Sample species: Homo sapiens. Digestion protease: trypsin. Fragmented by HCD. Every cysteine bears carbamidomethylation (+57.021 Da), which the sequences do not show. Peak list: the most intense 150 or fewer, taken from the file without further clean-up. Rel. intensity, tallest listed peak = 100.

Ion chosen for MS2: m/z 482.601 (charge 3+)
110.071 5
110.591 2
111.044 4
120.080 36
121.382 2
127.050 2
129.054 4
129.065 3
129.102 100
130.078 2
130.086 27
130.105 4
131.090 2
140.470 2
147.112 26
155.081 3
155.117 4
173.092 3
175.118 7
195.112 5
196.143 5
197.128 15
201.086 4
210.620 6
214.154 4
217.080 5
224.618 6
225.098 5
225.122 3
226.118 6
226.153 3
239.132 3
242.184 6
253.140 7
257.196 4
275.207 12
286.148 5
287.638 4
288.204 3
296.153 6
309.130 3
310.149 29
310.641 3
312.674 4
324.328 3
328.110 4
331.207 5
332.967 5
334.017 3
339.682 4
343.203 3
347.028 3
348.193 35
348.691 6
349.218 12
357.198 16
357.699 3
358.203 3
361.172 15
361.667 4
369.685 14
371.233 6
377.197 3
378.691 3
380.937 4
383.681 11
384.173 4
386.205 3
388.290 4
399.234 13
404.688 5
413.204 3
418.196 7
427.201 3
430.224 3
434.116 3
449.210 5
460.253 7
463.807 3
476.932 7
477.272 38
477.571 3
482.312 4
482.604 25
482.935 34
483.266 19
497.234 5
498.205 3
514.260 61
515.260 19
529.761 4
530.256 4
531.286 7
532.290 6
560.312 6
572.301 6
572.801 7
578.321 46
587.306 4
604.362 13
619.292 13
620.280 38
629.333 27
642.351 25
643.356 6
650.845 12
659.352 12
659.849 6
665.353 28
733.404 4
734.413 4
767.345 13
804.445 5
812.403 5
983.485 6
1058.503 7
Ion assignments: 129.10 -> y1-H2O; 514.26 -> b4; 348.19 -> b6-H2O 2+; 482.94 -> precursor 3+ M+1; 130.09 -> y1-NH3; 147.11 -> y1; 482.60 -> precursor 3+; 642.35 -> b5; 483.27 -> precursor 3+ M+2; 515.26 -> b4 M+1; 357.20 -> b6 2+; 399.23 -> b3; 604.36 -> y5; 275.21 -> y2; 476.93 -> precursor-NH3 3+; 1058.50 -> b9; 348.69 -> b6-H2O 2+ M+1; 643.36 -> b5 M+1; 371.23 -> a3; 286.15 -> b2; 497.23 -> b4-NH3; 804.45 -> y7; 312.67 -> b5-H2O 2+; 388.29 -> y3; 130.11 -> y1-H2O M+1; 529.76 -> b9 2+; 257.20 -> y2-H2O; 733.40 -> y6; 413.20 -> b7-NH3 2+; 357.70 -> b6 2+ M+1; 131.09 -> y1-NH3 M+1
Hits:
1. RELDKAESEIKK 99%
Modified residues: none | Formula: C61H108N18O22 | Calculated mass: 1444.7886 Da | Share of listed intensity explained: 44% | Bonds covered: 9 of 11 | Source protein: Rab GTPase-activating protein 1 (RABGAP1, Q9Y3P9) | Location: 918-929 | Protein's organism: Homo sapiens | Stretches of unproven order: R1-E2, S8-E9